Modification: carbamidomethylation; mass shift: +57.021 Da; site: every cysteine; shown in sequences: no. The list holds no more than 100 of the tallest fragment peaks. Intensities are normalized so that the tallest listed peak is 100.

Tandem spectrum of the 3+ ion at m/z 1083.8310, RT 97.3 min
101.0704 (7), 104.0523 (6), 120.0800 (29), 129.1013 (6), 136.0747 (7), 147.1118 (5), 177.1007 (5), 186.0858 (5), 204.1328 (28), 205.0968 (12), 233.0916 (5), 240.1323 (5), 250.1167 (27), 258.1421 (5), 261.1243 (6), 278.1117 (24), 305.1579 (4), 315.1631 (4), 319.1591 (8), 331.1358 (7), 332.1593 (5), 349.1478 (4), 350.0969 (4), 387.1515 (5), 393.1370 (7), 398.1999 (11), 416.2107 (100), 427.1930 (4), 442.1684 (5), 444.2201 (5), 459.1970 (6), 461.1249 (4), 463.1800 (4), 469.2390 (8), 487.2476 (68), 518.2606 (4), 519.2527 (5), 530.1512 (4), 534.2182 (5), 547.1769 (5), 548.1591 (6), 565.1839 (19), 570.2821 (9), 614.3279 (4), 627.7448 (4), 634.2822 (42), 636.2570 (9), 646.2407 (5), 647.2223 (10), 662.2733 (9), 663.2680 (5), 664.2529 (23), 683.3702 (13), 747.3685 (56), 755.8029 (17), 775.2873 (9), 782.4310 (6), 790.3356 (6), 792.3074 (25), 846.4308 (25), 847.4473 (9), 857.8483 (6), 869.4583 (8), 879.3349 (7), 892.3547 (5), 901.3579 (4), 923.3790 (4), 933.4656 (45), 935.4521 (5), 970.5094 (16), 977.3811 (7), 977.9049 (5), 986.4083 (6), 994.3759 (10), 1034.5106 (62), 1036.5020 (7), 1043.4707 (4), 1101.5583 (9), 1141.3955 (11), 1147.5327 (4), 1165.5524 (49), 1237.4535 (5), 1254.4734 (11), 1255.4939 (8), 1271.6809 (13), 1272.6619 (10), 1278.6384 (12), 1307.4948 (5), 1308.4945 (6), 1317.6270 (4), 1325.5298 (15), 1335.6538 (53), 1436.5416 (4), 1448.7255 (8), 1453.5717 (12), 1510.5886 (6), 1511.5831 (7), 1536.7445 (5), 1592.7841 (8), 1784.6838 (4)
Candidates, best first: {"NYDGDVQSDM[Oxidation]LAQGFGSLGLMTSVLM[Oxidation]APDGK": 0.99}
Precursor error: +1.1 ppm | Bonds covered: 27 of 30 | Precursor neutral mass: 3248.471 Da | Order taken from the database: N1-Y2, G4-D5, G16-S17
Ion assignments: 416.2107 y4 | 487.2476 y5 | 1034.5106 y10 | 747.3685 y7 | 1335.6538 y13 | 1165.5524 y11 | 933.4656 y9 | 634.2822 y6 | 120.0800 F immonium | 204.1328 y2 | 250.1167 a2 | 846.4308 y8 | 792.3074 b7 | 278.1117 b2 | 664.2529 b6 | 565.1839 b5 | 970.5094 y10-64 | 1325.5298 b12 | 683.3702 y7-64 | 1278.6384 y12 | 1453.5717 b13 | 205.0968 internal-GF | 398.1999 y4-18 | 1254.4734 b11 | 1141.3955 b10 | 994.3759 b9 | 647.2223 b6-17 | 570.2821 y6-64 | 636.2570 a6 | 775.2873 b7-17 | 1101.5583 y11-64 | 1592.7841 y16 | 469.2390 y5-18 | 1448.7255 y14 | 319.1591 y3 | 879.3349 b8 | 393.1370 b3 | 101.0704 Q immonium | 1511.5831 b14 13C | 136.0747 Y immonium | 1510.5886 b14 | 1308.4945 b12-17 | 548.1591 b5-17 | 129.1013 y1-18 | 261.1243 internal-M[Oxidation]L | 104.0523 M immonium | 782.4310 y8-64 | 332.1593 internal-M[Oxidation]LA | 177.1007 internal-GF-28 | 1307.4948 b12-18 | 240.1323 internal-GSL-18 | 646.2407 b6-18 | 258.1421 internal-GSL | 547.1769 b5-18 | 233.0916 internal-MT | 1237.4535 b11-17 | 186.0858 internal-QG | 147.1118 y1 | 350.0969 internal-SDM[Oxidation] | 1317.6270 y13-18 | 1147.5327 y11-18 | 1436.5416 b13-17 | 1784.6838 b17-17 | 315.1631 internal-VQS | 349.1478 internal-GFGS | 463.1800 internal-SDM[Oxidation]L

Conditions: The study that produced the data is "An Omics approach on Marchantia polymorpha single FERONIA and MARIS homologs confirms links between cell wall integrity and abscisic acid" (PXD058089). The origin of the sample is Marchantia polymorpha. Experimental condition: run type: fraction series; material: thallus with rhizoids; pooled conditions: Tak-1, Tak-2, Mpfer-1, Mpmri-1; extract: strong cation exchange fractionation; fraction: SCX fraction 5. Proteolysis was carried out with trypsin. Spectra were acquired by HCD fragmentation; the instrument was Q Exactive Plus.